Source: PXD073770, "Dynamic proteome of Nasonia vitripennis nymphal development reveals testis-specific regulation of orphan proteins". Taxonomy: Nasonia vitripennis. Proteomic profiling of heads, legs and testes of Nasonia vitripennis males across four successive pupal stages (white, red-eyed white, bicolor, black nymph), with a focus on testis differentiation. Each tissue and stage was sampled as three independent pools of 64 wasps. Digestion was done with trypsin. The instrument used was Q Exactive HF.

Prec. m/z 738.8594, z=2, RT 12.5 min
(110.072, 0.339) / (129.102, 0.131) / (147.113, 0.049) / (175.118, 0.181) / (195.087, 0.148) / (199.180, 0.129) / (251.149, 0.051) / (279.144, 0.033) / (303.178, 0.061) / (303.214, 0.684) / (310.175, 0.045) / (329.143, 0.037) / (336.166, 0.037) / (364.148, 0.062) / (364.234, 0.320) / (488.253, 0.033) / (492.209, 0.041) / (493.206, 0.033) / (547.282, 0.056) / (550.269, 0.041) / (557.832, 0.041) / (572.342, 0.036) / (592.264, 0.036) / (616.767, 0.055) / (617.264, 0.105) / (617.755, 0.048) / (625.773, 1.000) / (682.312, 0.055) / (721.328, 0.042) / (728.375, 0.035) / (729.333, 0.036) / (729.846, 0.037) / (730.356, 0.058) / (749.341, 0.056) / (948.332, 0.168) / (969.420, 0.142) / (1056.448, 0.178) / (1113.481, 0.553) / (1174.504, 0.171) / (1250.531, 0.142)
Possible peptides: {"IIHGSGYSDEDKR": "99%"}
Modified residues: none
Chemical formula: C62H97N19O23
Precursor error: +2.6 ppm
Matched intensity: 81%
Order not fixed by the main ion series: G6-Y7, S8-D9, E10-D11
Interpreted peaks:
* 175.118 = y1
* 303.214 = y2
* 547.282 = y4
* 749.341 = y6
* 969.420 = y8
* 1056.448 = y9
* 1113.481 = y10
* 1250.531 = y11
* 625.773 = y11^2+
* 682.312 = y12^2+
* 364.234 = b3
* 728.375 = b7
* 1174.504 = b11
* 616.767 = y11-H2O^2+
* 617.264 = y11-NH3^2+
* 199.180 = a2
* 729.846 = precursor-H2O^2+
* 195.087 = HG internal
* 251.149 = IH internal
* 110.072 = imm(H)